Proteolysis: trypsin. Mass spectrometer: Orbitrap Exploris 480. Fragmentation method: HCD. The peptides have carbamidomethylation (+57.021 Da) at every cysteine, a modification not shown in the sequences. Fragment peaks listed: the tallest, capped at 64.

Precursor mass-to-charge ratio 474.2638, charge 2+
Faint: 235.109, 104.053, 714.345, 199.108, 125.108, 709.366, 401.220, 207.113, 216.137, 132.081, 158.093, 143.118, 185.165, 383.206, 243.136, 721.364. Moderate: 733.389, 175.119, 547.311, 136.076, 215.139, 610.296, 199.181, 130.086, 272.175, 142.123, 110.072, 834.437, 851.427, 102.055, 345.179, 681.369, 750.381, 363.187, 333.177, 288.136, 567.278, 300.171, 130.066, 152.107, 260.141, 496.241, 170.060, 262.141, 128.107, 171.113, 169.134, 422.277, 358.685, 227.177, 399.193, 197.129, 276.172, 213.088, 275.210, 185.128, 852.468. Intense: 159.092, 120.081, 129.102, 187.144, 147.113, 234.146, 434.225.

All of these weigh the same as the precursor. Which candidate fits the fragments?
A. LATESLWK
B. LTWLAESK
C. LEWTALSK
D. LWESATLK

B - LTWLAESK. How many b and y ions does each candidate match? 3 for A, 9 for B, 4 for C and 3 for D.

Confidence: almost certain, 99%
Peak identities:
m/z 147.113: y_1
m/z 234.146: y_2
m/z 363.187: y_3
m/z 434.225: y_4
m/z 547.311: y_5
m/z 733.389: y_6
m/z 834.437: y_7
m/z 215.139: b_2
m/z 401.220: b_3
m/z 129.102: y_1-H2O
m/z 130.086: y_1-NH3
m/z 216.137: y_2-H2O
m/z 345.179: y_3-H2O
m/z 358.685: y_6-NH3^2
m/z 197.129: b_2-H2O
m/z 383.206: b_3-H2O
m/z 187.144: a_2
m/z 185.128: internal LA
m/z 260.141: internal TW-CO
m/z 272.175: internal WL-CO
m/z 288.136: internal TW
m/z 300.171: internal WL
m/z 102.055: imm. E
m/z 159.092: imm. W